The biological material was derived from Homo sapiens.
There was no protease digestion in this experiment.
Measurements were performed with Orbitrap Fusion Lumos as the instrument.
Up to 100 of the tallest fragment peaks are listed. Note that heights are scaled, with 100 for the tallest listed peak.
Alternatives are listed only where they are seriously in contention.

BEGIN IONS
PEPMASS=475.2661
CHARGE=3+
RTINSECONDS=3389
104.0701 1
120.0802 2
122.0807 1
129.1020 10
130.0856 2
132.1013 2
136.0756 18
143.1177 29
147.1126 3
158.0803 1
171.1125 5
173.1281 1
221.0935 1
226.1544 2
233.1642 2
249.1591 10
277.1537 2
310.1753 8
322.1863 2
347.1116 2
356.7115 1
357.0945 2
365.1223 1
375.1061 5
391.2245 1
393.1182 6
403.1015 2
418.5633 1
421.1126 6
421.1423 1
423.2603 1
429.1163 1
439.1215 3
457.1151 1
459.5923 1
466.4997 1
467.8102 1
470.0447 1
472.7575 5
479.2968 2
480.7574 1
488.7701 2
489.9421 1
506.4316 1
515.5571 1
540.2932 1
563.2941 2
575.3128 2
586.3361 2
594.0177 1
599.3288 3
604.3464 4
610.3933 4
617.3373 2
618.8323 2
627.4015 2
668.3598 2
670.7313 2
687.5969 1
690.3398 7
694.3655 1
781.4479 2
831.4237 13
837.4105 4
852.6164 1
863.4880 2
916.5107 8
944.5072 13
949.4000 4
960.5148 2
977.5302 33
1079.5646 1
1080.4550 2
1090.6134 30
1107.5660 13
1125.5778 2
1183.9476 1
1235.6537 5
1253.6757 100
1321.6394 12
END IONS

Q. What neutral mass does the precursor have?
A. It comes to 1422.776 Da, via (m/z − 1.00728) × 3.

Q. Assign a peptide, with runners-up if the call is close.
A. GLYINFRHLYK
How sure: secure
Next best: none close

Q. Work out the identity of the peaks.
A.
1253.6757: y(9)
977.5302: y(7)
1090.6134: y(8)
143.1177: a(2)
136.0756: Y immonium
249.1591: int. LY-CO
129.1020: y(1)-H2O
310.1753: y(2)
171.1125: b(2)
147.1126: y(1)
863.4880: y(6)
120.0802: F immonium
130.0856: y(1)-NH3
618.8323: y(9)-NH3++
277.1537: int. LY
423.2603: y(3)
480.7574: y(7)-NH3++
418.5633: y(9)+++